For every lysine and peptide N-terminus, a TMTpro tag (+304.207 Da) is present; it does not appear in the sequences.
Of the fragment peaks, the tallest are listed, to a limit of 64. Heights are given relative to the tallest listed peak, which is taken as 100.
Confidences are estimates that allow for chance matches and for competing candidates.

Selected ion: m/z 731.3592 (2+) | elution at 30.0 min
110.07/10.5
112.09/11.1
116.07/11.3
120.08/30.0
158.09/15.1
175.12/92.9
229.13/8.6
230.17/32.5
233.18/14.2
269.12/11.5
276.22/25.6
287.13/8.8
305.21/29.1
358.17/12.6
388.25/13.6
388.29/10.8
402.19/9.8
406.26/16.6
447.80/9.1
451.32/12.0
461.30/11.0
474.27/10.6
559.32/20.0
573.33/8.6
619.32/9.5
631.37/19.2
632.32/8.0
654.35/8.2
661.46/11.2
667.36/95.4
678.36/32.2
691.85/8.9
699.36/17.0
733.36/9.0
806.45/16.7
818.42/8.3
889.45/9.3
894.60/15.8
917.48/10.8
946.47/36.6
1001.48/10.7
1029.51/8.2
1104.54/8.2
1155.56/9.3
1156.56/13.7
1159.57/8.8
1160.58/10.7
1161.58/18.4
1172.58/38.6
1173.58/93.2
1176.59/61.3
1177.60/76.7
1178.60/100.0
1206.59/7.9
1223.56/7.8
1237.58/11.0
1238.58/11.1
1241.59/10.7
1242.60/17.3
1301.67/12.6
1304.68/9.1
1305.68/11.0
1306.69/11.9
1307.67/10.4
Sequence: M[Oxidation]GAGM[Oxidation]GFGLER
Confidence: probable, 90%
Competing matches: none in contention
Molecular formula: C55[13C]7H101N15[15N]2O19S2; Error: -2.6 ppm; Matched intensity: 24%; Source protein: Heterogeneous nuclear ribonucleoprotein M (HNRNPM, P52272); Position in protein: 486-496; Taxon: Homo sapiens; Precursor neutral mass: 1460.704 Da
Peak assignments: 175.12 [y_1], 474.27 [y_4], 678.36 [y_6], 158.09 [y_1-NH3], 287.13 [y_2-NH3], 818.42 [y_8-CH4SO], 889.45 [y_9-CH4SO], 946.47 [y_10-CH4SO], 573.33 [b_4-CH4SO], 619.32 [b_4-H2O], 699.36 [p-CH4SO++], 112.09 [Imm-R-NH3], 120.08 [Imm-F], 305.21 [whole tag]

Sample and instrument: This one is from Homo sapiens. Sample conditions: strain: LNCaP; material: nuclear lysate. Peptides were produced with trypsin as the protease. Spectra from Orbitrap Exploris 480, fragmentation method HCD.